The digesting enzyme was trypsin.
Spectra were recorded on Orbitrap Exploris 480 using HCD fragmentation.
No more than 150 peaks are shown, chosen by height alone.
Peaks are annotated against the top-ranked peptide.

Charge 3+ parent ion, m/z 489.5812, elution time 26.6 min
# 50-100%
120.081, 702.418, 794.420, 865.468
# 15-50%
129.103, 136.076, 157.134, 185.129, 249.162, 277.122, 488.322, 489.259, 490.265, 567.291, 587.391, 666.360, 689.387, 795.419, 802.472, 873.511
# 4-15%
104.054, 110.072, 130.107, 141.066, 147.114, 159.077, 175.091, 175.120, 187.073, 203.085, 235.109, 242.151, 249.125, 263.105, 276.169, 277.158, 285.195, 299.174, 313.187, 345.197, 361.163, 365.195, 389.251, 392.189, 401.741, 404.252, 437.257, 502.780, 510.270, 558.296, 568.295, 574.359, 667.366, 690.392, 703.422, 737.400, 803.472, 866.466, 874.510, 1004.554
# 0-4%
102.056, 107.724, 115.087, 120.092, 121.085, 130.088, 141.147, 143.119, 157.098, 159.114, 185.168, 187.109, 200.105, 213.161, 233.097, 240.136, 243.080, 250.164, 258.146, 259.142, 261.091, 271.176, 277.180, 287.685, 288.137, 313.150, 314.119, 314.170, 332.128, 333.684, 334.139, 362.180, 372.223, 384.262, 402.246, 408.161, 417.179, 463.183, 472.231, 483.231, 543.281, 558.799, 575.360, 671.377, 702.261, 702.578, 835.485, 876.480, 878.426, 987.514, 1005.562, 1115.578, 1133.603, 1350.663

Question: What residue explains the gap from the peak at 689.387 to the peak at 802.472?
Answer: That is a gap of 113.085, so it matches leucine or isoleucine (L/I) (residue mass 113.084).

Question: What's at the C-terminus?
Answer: K = lysine.

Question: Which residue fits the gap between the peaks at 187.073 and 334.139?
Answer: Difference 147.066, in line with phenylalanine (F) (residue mass 147.068).

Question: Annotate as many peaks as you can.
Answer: 120.081 Imm-F, 567.291 y10++, 689.387 y6, 129.103 y1-H2O, 802.472 y7, 873.511 y8, 690.392 y6 isotope, 187.073 b2, 159.077 a2, 574.359 y5, 104.054 Imm-M, 401.741 y7++, 437.257 y8++, 803.472 y7 isotope, 502.780 y9++, 1004.554 y9, 130.107 y1-H2O isotope, 874.510 y8 isotope, 404.252 y3, 558.296 y10-H2O++, 147.114 y1, 345.197 y6++, 408.161 FEM internal, 121.085 Imm-F isotope, 102.056 Imm-E, 1005.562 y9 isotope, 671.377 y6-H2O, 258.146 y2-H2O, 1133.603 y10, 575.360 y5 isotope, 463.183 b4, 987.514 y9-NH3, 287.685 y5++, 314.119 EMA-H2O internal, 334.139 b3, 332.128 EMA internal, 1115.578 y10-H2O, 402.246 y7++ isotope, 558.799 y10-H2O++ isotope, 130.088 y1-NH3

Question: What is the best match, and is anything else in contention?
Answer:
* ADFEMALN[Deamidated]GIKEK - 99%

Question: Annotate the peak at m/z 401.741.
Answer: Ion: y7++. m/z: 401.741. Corresponds to the last 7 residues (LNGIKEK), charge 2+.

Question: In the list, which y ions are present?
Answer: y1, y3, y5, y6, y7, y8, y9 and y10.